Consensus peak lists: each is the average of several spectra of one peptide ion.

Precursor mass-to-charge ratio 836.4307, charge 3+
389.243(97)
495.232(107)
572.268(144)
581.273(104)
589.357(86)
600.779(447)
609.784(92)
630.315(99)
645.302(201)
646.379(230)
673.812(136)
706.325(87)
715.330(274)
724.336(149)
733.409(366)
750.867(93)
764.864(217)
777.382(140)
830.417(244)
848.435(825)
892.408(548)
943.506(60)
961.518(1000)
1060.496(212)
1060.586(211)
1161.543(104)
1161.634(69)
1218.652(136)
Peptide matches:
  VPAGSFAFDPATGAGTVIDSGTVITR, probability 0.95
PTMs: none
Calculated mass: 2506.2704 Da
Explained intensity: 68%
Cleavages seen: 14 of 25
Annotated peaks:
* 961.518 = y9
* 848.435 = y8
* 892.408 = b9
* 733.409 = y7
* 830.417 = precursor-H2O^3
* 646.379 = y6
* 1060.496 = b11
* 1060.586 = y10
* 777.382 = b8
* 1218.652 = y12
* 1161.543 = b12
* 630.315 = b7
* 389.243 = y3
* 589.357 = y5
* 1161.634 = y11
* 943.506 = y9-H2O

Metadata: The analysed material came from Zea mays. Fragmentation | CID.